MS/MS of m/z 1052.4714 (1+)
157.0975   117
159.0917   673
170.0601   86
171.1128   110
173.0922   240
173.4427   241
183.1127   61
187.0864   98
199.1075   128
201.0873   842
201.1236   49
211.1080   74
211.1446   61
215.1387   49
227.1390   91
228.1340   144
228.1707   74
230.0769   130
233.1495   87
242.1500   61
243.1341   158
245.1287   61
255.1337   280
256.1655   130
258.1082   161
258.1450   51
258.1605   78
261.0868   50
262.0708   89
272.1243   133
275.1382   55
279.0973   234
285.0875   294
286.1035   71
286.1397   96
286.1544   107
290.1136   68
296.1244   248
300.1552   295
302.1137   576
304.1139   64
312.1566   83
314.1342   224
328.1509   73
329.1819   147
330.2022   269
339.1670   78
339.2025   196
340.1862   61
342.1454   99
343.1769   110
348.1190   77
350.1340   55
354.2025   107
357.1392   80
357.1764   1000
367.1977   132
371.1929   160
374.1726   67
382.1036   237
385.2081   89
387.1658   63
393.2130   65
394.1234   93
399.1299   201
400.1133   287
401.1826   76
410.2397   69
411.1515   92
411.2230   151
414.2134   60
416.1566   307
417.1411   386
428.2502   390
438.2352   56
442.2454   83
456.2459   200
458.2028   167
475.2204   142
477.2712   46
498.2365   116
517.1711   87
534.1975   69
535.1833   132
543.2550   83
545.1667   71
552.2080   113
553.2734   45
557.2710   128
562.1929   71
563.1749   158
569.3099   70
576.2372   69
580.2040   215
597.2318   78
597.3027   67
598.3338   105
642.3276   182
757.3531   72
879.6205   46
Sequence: AEVGVWDNY (secure)
Mods: none
Intensity explained: 39%
Bond coverage: 6 of 8
Source protein: T-complex protein 1 subunit zeta (CCT6A, P40227)
Residues: 490-498
Organism: Homo sapiens
Precursor neutral mass: 1051.464 Da
Ion assignments:
immonium W 159.09
a2+ 173.09
b2+ 201.09
internal VGV 256.17
internal EVG 286.14
y2+ 296.12
b3+ 300.16
a4+ 329.18
b4-H2O+ 339.17
internal GVW 343.18
b4+ 357.18
internal EVGV 385.21
internal VWD 401.18
y3+ 411.15
internal WDN 416.16
a5+ 428.25
b5-H2O+ 438.24
internal VGVW 442.25
b5+ 456.25
internal GVWD 458.20
y4-NH3+ 580.20
y4+ 597.23
b6+ 642.33
b7+ 757.35

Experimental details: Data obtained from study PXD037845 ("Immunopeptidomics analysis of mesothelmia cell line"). The sample was sourced from Homo sapiens. Enzyme: none (no digestion step). MS used: Orbitrap Fusion.